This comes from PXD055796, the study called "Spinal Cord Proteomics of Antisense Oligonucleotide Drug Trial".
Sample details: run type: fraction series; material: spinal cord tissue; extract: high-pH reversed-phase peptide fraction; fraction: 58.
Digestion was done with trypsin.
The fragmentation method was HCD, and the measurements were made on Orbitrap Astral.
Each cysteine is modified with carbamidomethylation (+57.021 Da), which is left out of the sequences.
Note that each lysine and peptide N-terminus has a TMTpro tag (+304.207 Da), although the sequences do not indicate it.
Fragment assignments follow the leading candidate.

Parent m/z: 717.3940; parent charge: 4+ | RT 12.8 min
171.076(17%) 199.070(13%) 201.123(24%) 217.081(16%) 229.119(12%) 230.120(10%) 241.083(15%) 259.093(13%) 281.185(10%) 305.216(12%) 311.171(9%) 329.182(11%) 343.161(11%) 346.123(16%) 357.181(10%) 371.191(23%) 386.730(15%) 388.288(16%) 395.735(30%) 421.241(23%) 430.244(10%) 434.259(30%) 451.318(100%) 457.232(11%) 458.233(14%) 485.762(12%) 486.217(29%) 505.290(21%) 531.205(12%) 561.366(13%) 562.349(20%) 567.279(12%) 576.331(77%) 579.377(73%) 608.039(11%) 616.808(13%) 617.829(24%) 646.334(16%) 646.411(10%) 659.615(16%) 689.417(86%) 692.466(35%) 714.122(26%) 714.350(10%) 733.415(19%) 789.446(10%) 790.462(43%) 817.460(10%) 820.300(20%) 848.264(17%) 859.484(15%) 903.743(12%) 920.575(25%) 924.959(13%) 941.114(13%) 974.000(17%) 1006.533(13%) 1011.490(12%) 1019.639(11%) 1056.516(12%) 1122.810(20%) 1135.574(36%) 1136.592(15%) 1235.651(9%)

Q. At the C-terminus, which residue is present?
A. K = lysine.

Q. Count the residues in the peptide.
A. It contains 21 residues.

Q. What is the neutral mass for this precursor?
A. It comes to 2865.547 Da, via (m/z − 1.00728) × 4.

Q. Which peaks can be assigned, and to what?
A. 451.318 (y1), 579.377 (y2), 692.466 (y3), 920.575 (y5), 1019.639 (y6), 434.259 (b1), 505.290 (b2), 576.331 (b3), 689.417 (b4), 790.462 (b5), 1006.533 (b7), 1135.574 (b8), 561.366 (y2-H2O), 562.349 (y2-NH3), 859.484 (b6-H2O), 199.070 (int. SE-H2O), 201.123 (int. EV-CO), 217.081 (int. SE), 229.119 (int. EV), 241.083 (int. EE-H2O), 259.093 (int. EE), 343.161 (int. VGAD), 346.123 (int. SEE), 371.191 (int. LEQ), 486.217 (int. DLEQ), 305.216 (whole tag)

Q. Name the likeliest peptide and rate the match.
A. EAALTSEEVGADLEQVEVLQK
Confidence in the match: confident

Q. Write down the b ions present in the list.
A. b1, b2, b3, b4, b5, b7 and b8.

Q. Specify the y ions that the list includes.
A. y1, y2, y3, y5 and y6.

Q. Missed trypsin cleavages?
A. Missed cleavages: none.